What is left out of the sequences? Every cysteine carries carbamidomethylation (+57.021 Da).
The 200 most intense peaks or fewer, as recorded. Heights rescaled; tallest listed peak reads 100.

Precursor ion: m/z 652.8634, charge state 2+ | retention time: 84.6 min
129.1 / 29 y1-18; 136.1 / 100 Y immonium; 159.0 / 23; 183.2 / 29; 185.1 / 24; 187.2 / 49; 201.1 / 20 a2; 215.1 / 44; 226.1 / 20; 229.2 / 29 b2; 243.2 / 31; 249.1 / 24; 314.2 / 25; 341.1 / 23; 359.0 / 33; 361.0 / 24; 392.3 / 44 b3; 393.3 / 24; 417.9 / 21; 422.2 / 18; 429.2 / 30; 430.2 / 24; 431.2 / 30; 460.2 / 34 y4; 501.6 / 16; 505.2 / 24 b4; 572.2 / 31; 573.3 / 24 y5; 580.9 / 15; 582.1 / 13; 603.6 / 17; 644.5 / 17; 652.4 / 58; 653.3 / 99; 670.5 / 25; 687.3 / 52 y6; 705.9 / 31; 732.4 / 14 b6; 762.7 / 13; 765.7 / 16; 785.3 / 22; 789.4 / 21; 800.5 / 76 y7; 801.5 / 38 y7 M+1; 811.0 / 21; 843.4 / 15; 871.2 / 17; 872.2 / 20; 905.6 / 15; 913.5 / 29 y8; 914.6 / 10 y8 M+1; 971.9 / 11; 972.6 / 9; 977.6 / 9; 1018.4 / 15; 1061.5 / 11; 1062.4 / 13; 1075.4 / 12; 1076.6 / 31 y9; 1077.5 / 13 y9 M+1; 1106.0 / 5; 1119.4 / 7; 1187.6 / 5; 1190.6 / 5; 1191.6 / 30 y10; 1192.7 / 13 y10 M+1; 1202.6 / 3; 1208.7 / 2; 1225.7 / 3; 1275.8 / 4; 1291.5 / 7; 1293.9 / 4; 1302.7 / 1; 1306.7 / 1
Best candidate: IDYILNLANQK (99%)
Modifications: none
Monoisotopic mass: 1303.7136 Da
Precursor error: -1.0 ppm
Explained intensity: 36%
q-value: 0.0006
Source protein: Guanine nucleotide-binding protein G(s) subunit alpha (gnas, A0A8M1PZ01)

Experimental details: The specimen is from Danio rerio. Experimental condition: material: extracellular vesicles. Protease for the digest: trypsin. Peptides were fragmented with HCD and the spectra were recorded on LTQ Orbitrap. Expect fragment mass errors of up to 0.5 m/z.